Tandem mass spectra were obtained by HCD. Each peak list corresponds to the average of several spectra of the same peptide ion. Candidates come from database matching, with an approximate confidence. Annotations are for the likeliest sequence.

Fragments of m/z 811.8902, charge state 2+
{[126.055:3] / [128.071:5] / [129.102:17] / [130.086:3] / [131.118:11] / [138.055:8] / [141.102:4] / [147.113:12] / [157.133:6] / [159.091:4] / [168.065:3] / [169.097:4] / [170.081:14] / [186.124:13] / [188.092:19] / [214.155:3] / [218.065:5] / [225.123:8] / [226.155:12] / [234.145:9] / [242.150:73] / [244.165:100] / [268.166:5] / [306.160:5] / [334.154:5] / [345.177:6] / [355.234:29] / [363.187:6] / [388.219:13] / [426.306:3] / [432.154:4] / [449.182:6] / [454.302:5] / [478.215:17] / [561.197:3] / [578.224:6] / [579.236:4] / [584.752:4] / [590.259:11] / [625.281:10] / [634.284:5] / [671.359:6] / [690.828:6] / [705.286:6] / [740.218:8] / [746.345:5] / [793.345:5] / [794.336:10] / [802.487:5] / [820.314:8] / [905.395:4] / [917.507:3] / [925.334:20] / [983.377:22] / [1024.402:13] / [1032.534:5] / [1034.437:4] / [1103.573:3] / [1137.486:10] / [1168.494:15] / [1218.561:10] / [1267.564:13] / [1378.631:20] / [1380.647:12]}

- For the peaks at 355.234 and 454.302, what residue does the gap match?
  That is a gap of 99.068, so it matches valine (V) (residue mass 99.068).

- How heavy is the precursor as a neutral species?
  1621.766 Da, the result of (m/z minus 1.00728) times 2.

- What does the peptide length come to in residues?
  13 amino acid residues.

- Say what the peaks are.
  * 147.11 = y1
* 244.17 = y2
* 590.26 = y5
* 705.29 = y6
* 820.31 = y7
* 983.38 = y8
* 242.15 = b2
* 355.23 = b3
* 454.30 = b4
* 129.10 = y1-H2O
* 130.09 = y1-NH3
* 226.16 = y2-H2O
* 746.35 = y12-H2O++
* 225.12 = b2-NH3
* 214.16 = a2
* 426.31 = a4

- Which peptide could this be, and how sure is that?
  LQIVK[+58.0055]YDDAC[+57.0215]DPK
Confidence: 99%

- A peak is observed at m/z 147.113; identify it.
  That peak, m/z 147.113, is y1: the last residue (K), charge 1+.

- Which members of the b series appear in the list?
  b2, b3 and b4.